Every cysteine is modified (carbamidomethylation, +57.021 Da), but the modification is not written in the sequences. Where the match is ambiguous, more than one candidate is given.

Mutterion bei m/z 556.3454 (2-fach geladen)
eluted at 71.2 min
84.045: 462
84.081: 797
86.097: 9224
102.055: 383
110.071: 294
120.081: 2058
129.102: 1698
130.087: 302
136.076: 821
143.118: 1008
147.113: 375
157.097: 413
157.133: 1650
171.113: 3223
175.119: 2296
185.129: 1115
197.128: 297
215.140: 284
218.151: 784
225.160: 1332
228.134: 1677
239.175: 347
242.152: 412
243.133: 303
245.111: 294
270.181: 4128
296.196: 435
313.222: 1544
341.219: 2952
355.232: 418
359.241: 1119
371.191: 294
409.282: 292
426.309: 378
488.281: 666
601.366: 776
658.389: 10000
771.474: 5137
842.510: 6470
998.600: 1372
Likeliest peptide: LGVAIGLEAIR
Match confidence: 75%
Not ruled out: LGVALGLEAIR 25%
Annotation (first sequence):
m/z 84.045: Imm-E-H2O
m/z 86.097: Imm-L/I
m/z 102.055: Imm-E
m/z 129.102: int(GV-CO)
m/z 143.118: a2
m/z 157.097: int(GV)
m/z 157.133: int(AI-CO)
m/z 171.113: b2
m/z 175.119: y1
m/z 185.129: int(AI)
m/z 215.140: int(LE-CO)
m/z 228.134: int(GVA)
m/z 242.152: int(AIG)
m/z 243.133: int(LE)
m/z 270.181: b3
m/z 313.222: a4
m/z 341.219: b4
m/z 355.232: int(AIGL)
m/z 359.241: y3
m/z 371.191: int(GLEA)
m/z 488.281: y4
m/z 601.366: y5
m/z 658.389: y6
m/z 771.474: y7
m/z 842.510: y8
m/z 998.600: y10

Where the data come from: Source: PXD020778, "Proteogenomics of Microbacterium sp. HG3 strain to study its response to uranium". The sample material stems from Microbacterium sp. Conditions of this sample: strain: HG3. Proteolytic enzyme: trypsin. Instrument of acquisition: Q Exactive HF.